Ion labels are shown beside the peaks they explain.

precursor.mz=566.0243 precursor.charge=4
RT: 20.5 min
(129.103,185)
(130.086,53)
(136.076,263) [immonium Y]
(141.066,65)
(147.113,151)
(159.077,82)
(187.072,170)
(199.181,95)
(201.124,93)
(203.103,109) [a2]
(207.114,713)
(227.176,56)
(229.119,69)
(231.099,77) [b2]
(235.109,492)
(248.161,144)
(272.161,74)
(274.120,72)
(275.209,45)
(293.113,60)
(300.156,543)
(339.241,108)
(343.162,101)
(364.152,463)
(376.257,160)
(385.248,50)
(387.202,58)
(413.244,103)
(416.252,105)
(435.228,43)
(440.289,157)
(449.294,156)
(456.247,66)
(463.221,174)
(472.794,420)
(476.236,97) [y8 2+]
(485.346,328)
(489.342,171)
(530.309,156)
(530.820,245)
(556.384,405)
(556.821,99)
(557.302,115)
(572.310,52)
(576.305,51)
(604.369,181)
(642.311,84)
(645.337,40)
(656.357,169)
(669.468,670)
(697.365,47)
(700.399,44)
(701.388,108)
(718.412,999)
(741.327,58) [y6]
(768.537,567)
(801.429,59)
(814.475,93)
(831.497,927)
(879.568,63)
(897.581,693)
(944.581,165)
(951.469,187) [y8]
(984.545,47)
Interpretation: TENPTHPEQYLPIDQHADR, 0.60
Probably mixed in: ADILNDIKTK, charge 2, m/z 565.83; its peaks: y1 147.113, b2 187.072, y2 248.161, b3 300.156, y3 376.257, y4 489.342, y5 604.369, b6 642.311, y6 718.412, y7 831.497, y8 944.581

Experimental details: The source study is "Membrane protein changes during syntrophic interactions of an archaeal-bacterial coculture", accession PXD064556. Species listed for the study: Nitratidesulfovibrio vulgaris str. Hildenborough and Methanococcus maripaludis S2. The digesting enzyme was trypsin. Instrument: Orbitrap Exploris 480; fragmentation: HCD.